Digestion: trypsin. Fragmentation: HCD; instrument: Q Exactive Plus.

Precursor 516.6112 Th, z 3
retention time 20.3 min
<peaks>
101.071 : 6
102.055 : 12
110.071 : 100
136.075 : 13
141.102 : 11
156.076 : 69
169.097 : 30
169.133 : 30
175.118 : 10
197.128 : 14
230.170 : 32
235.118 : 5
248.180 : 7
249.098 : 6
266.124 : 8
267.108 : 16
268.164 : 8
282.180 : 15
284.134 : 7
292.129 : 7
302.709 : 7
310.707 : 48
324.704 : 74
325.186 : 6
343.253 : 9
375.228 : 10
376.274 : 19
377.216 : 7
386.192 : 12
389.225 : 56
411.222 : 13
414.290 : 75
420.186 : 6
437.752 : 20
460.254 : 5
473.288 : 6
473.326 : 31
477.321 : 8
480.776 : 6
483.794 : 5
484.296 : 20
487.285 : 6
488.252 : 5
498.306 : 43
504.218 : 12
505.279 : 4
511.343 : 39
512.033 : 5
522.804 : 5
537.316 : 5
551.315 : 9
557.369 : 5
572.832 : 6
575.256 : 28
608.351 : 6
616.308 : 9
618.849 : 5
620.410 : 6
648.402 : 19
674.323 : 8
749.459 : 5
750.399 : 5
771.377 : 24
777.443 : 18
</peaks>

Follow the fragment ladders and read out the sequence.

Taking the precursor at m/z 516.6112 with its charge of 3+, we get a neutral mass of 1546.812 Da.

Reading from the C-terminal end, the y series starts at water plus a proton (19.018):
y1 156.076: +137.058 = H
y2 284.134: +128.058 = Q
y4 504.218: +220.084 = a gap (could be G + Y, in either order)
y5 575.256: +71.038 = A
y6 674.323: +99.067 = V
y7 771.377: +97.054 = P
Gap between the last y ion and the whole peptide (MH+): 776.44 = residues left unassigned

Series: b; read from: N-terminus; start: a proton (1.007):
b1 343.253: +342.246 = L/I with the terminal +229.16
b2 414.290: +71.037 = A
b3 511.343: +97.053 = P
b4 648.402: +137.059 = H
b5 777.443: +129.041 = E

Putting the steps together: [+229.1629]-LAPHEPVA[220.084 Da]QH. This is not a full sequence. Any L could be I.

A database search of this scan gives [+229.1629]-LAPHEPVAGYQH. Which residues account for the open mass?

- GY: calculated 220.085, observed 220.084
Whole peptide: calculated 1546.810 Da, measured 1546.812.

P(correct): 0.99
Fragment annotation: 156.076: y1 | 284.134: y2 | 504.218: y4 | 575.256: y5 | 674.323: y6 | 771.377: y7 | 386.192: y7(2+) | 343.253: b1 | 414.290: b2 | 511.343: b3 | 648.402: b4 | 324.704: b4(2+) | 777.443: b5 | 389.225: b5(2+) | 437.752: b6(2+) | 487.285: b7(2+) | 522.804: b8(2+) | 551.315: b9(2+) | 266.124: y2-H2O | 267.108: y2-NH3 | 620.410: a4 | 141.102: internal AP-CO | 169.097: internal AP | 169.133: internal PV-CO | 197.128: internal PV | 235.118: internal PH | 268.164: internal PVA | 292.129: internal YQ | 325.186: internal PVAG | 420.186: internal AGYQ | 488.252: internal PVAGY | 616.308: internal PVAGYQ | 101.071: imm Q | 102.055: imm E | 110.071: imm H | 136.075: imm Y | 230.170: tag ion